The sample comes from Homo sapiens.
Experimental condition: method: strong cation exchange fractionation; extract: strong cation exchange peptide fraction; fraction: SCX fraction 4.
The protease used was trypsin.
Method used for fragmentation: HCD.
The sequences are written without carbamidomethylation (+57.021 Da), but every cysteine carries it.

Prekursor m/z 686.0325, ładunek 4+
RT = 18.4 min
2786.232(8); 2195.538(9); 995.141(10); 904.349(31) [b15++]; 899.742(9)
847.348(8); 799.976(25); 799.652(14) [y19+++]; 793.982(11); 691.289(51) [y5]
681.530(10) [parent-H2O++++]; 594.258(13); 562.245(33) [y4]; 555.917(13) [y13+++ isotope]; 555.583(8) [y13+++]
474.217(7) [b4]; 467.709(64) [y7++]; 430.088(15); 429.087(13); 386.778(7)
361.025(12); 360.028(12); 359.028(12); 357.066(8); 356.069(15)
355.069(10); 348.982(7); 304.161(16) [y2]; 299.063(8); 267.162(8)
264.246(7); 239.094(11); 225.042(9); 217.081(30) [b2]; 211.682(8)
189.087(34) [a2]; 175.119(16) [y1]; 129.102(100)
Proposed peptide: SEKEEDEDDDRKSEDDKEEEER
Confidence: 0.90
Chemical formula: C105H165N31O55
Theoretical neutral mass: 2740.1067 Da
Error: -2.1 ppm
Matched intensity: 48%
Protein: Cell division cycle and apoptosis regulator protein 1 (CCAR1, Q8IX12)
Location: 685-706
Protein's organism: Homo sapiens
Measured neutral mass: 2740.101 Da